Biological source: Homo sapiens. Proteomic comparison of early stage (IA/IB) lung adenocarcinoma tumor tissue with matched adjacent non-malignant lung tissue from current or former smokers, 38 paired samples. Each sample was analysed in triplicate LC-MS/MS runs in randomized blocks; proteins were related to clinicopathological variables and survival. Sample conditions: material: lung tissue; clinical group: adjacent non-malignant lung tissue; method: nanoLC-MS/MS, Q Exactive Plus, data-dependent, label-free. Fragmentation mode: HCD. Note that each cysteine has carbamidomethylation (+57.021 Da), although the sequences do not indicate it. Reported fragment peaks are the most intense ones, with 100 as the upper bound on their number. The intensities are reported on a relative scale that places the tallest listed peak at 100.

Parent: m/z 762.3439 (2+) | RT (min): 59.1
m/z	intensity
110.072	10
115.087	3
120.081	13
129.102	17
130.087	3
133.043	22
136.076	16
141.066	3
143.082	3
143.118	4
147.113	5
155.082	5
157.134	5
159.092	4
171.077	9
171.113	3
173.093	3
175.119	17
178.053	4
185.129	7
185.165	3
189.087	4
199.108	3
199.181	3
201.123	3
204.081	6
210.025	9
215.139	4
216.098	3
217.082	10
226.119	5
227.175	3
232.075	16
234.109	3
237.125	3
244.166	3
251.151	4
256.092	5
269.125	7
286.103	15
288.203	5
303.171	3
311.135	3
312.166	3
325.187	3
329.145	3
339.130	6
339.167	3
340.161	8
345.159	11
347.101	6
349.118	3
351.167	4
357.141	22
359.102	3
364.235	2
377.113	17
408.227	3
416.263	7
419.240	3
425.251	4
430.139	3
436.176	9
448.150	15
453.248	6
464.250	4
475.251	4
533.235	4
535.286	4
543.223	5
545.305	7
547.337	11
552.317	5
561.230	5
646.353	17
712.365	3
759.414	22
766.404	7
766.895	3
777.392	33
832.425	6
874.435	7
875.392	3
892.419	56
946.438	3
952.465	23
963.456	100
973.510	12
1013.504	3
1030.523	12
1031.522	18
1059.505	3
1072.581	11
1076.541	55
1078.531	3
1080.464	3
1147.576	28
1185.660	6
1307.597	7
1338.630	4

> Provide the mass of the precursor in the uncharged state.
1522.673 Da, i.e. (m/z − 1.00728) × 2.

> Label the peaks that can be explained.
y(1) 175.12 | y(2) 288.20 | y(3) 416.26 | y(4) 545.31 | y(5) 646.35 | y(6) 777.39 | y(7) 892.42 | y(8) 963.46 | y(9) 1076.54 | y(10) 1147.58 | y(11) 1307.60 | b(2) 217.08 | b(3) 377.11 | b(4) 448.15 | b(5) 561.23 | y(7)-NH3 875.39 | y(8)-NH3 946.44 | y(9)-NH3 1059.51 | b(3)-H2O 359.10 | b(4)-H2O 430.14 | b(5)-H2O 543.22 | a(2) 189.09 | a(3) 349.12 | a(5) 533.24 | int(AL-CO) 157.13 | int(AL) 185.13 | int(CA-CO) 204.08 | int(CA) 232.08 | int(CAL) 345.16 | int(DCA) 347.10 | immonium C(cam) 133.04

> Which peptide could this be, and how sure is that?
TDCALAN[Deamidated]MTEQIR
Certainty: 99%

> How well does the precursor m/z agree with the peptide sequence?
The calculated m/z equals 762.3451; accordingly, the error equals -1.5 ppm.

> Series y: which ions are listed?
y1, y2, y3, y4, y5, y6, y7, y8, y9, y10 and y11.

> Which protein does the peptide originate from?
Collagen alpha-2(VI) chain (COL6A2, P12110), residues 134 to 146.

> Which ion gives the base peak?
The identity of the m/z 963.456 peak is y(8): the last 8 residues (ANMTEQIR), charge 1+.